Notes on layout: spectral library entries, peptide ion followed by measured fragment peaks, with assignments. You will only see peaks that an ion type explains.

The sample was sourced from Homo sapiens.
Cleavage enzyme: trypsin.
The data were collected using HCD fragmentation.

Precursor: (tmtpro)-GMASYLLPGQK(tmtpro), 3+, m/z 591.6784
136.075(82) Imm-Y; 155.081(14) int PG; 281.680(8) y2-NH3++
283.140(10) int PGQ; 305.216(12) intact tag; 362.235(5) b1
367.230(47) y4++; 451.320(60) y1; 493.276(21) b2
562.352(12) y2-NH3; 564.314(20) b3; 579.379(19) y2
619.374(7) y3-NH3; 623.349(5) a4; 633.333(53) b4-H2O
636.399(64) y3; 651.344(83) b4; 733.452(98) y4
786.412(26) a5; 796.399(28) b5-H2O; 814.407(100) b5
899.497(10) a6; 927.491(45) b6; 1040.574(4) b7
Estimated confidence: very strong, 99%

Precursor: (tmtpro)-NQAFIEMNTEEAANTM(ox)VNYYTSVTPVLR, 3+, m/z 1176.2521
120.081(20) Imm-F; 136.075(12) Imm-Y; 175.119(37) y1
198.087(9) int NT-H2O; 216.098(19) int NT; 231.097(8) int TE
243.134(6) int IE; 249.090(7) int TM(ox); 259.092(6) int EE
288.203(10) y2; 305.215(18) intact tag; 363.133(6) int NTM(ox)
419.259(16) b1; 467.297(9) y4-NH3; 484.323(73) y4
547.316(23) b2; 585.370(63) y5; 618.354(63) b3
684.440(11) y6; 737.427(11) a4; 765.422(100) b4
771.471(29) y7; 850.509(7) a5; 872.519(38) y8
878.506(77) b5; 1007.548(79) b6; 1035.582(42) y9
1138.589(34) b7; 1198.645(22) y10; 1252.632(20) b8
1295.661(6) y11-NH3; 1312.686(42) y11; 1353.679(8) b9
1411.757(21) y12; 1412.758(22) y12 isotope; 1482.719(7) b10
1494.793(11) y13-CH4SO; 1595.845(8) y14-CH4SO; 1611.765(10) b11
1682.799(7) b12; 1709.881(9) y15-CH4SO; 1780.916(6) y16-CH4SO
1781.929(8) y16-CH4SO isotope
Estimated confidence: strong, 90%

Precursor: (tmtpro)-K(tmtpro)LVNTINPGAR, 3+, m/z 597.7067
175.119(100) y1; 305.215(34) intact tag; 369.263(34) b1++
383.203(72) y4-NH3; 400.229(84) y4; 425.804(34) b2++
475.339(35) b3++; 497.245(34) y5-NH3; 514.271(34) y5
532.359(43) b4++; 582.884(51) b5++; 627.354(25) y6
639.426(21) b6++; 696.443(39) b7++; 728.401(33) y7
842.444(73) y8; 941.512(54) y9; 1054.596(68) y10
Estimated confidence: very strong, 99%